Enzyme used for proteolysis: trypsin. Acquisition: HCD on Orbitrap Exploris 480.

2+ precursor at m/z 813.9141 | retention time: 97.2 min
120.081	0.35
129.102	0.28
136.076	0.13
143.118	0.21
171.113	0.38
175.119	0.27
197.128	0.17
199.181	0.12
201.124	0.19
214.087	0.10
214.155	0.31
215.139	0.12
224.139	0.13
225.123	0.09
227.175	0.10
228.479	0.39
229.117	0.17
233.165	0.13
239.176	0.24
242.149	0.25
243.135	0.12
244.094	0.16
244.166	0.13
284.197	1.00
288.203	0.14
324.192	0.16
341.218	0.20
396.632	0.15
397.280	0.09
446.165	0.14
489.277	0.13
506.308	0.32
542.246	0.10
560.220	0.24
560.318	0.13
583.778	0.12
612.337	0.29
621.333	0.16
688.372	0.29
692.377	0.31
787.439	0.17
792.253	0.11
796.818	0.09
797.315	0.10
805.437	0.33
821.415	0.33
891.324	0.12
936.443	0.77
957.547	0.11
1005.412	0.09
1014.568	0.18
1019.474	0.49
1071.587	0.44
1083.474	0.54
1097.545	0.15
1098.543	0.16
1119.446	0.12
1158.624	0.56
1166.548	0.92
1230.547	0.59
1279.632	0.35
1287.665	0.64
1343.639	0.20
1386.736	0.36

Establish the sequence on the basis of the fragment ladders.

Since the precursor at m/z 813.9141 has charge 2+, its neutral mass is 1625.814 Da.

The y ladder begins at 19.018 (water plus a proton) and is read from the C-terminus:
y1 175.119: +156.101 = R
y2 288.203: +113.084 = L/I
y4 506.308: +218.105 = possibly A + F
y5 621.333: +115.025 = D
y6 692.377: +71.044 = A
y7 821.415: +129.038 = E
y8 936.443: +115.028 = D
y9 1083.474: +147.031 = M(+15.99)
y10 1230.547: +147.073 = F
y11 1343.639: +113.092 = L/I
From the last y ion up to MH+: 283.18 = residues not identified by this step

With a proton (1.007) as the starting point, the b ladder from the N-terminus reads:
b2 171.113: +170.106 = possibly A + V, or G + L/I
b3 284.197: +113.084 = L/I
b4 397.280: +113.083 = L/I

So far the sequence reads [gap 170.106]LLFM[Oxidation]DEAD[gap 218.105]LR, with masses in place of the unread parts. L = Leu or Ile.

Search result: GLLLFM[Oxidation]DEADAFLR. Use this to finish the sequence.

170.106 Da is GL, whose residues add up to 170.106.
218.105 Da is AF, whose residues add up to 218.106.
The whole peptide comes to 1625.812 Da, against 1625.814 measured.

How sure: 99%
Marked peaks:
284.197  b3
1166.548  y10-CH4SO
936.443  y8
1230.547  y10
1083.474  y9
1019.474  y9-CH4SO
171.113  b2
120.081  Imm-F
1279.632  y11-CH4SO
821.415  y7
506.308  y4
692.377  y6
175.119  y1
143.118  a2
1343.639  y11
621.333  y5
288.203  y2
489.277  y4-NH3
542.246  y9 2+
397.280  b4